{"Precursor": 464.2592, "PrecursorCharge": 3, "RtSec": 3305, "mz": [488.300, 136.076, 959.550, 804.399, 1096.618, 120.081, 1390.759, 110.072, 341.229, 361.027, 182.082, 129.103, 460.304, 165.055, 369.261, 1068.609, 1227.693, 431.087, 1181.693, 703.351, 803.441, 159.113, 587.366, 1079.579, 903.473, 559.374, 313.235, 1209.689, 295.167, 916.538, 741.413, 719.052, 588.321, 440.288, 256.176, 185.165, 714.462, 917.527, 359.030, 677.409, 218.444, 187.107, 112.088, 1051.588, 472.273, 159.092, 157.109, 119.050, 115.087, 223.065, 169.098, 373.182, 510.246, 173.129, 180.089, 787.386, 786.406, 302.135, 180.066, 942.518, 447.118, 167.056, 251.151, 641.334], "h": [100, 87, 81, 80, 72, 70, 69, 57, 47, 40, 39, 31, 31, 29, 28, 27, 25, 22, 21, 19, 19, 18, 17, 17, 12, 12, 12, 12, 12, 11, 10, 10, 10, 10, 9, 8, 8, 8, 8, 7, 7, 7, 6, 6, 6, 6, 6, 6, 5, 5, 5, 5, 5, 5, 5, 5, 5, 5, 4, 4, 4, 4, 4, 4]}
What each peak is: y1 182.082, y2 295.167, y4 588.321, y5 703.351, y6 804.399, y7 903.473, b3 341.229, b4 488.300, b5 587.366, b7 803.441, b8 959.550, b9 1096.618, b10 1209.689, y6-17 787.386, b7-17 786.406, b8-17 942.518, b9-17 1079.579, a3 313.235, a4 460.304, a5 559.374, a9 1068.609, a10 1181.693, parent 1390.759, internal HL 251.151, internal TDR 373.182, internal TDRH 510.246, H immonium 110.072, R-17 immonium 112.088, F immonium 120.081, Y immonium 136.076
Interpretation: RAIFVTDRHLY
Probability correct: 0.99
Other candidates: -
Precursor error: +2.9 ppm | Share of listed intensity explained: 72% | Bond coverage: 8 of 10 | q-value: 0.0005 | Protein match: Unconventional myosin-Id (MYO1D, O94832) | Location: 875-885 | Organism: Homo sapiens | Precursor neutral mass: 1389.756 Da | Order not fixed by the main ion series: R1-I3

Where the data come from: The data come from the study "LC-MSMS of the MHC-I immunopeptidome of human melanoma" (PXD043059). Sample: Homo sapiens. Sample conditions: extract: MHC class I immunoprecipitated peptides. Note that the peptides were measured with no protease digestion. The mass spectrometer used for acquisition was orbitrap.